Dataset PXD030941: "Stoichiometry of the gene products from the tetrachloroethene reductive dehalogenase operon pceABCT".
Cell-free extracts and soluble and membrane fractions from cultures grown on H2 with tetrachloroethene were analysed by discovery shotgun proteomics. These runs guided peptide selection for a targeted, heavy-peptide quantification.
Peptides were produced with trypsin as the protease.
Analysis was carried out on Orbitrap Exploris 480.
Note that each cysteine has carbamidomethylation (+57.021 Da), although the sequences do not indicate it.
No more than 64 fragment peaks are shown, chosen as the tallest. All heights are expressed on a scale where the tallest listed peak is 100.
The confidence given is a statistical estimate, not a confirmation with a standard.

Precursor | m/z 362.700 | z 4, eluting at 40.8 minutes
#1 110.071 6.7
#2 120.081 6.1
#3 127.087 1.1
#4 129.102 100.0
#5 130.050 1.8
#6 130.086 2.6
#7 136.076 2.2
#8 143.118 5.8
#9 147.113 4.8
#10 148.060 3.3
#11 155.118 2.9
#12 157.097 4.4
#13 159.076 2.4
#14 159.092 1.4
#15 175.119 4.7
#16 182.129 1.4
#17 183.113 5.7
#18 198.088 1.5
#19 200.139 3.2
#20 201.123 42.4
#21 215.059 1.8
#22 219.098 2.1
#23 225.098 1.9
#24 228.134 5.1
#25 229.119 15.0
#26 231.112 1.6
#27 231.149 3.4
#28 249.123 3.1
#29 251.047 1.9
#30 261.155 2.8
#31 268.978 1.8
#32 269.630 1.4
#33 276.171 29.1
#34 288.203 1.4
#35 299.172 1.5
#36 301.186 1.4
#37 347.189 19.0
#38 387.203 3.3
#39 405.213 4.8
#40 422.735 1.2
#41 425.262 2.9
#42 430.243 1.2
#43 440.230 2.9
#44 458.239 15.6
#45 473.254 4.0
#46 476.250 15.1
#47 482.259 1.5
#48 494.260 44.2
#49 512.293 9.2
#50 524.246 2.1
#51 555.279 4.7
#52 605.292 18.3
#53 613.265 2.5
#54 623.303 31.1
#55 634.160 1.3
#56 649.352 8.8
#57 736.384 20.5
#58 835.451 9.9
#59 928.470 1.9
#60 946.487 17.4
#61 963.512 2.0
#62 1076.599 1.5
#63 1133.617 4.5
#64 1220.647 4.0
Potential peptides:
- GVASGIQVSHSHIR | 99%
Modified residues: none; Calculated mass: 1446.7692 Da; Cleavages seen: 12 of 13; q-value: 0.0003; Measured neutral mass: 1446.771 Da; Order taken from the database: G1-V2
Assignments:
110.071	imm. H
129.102	a2
157.097	b2
175.119	y1
200.139	a3
228.134	b3
288.203	y2
299.172	internal GIQ
425.262	y3
473.254	y8-H2O^2
482.259	y8^2
512.293	y4
649.352	y5
736.384	y6
835.451	y7
946.487	y8-NH3
963.512	y8
1076.599	y9
1133.617	y10
1220.647	y11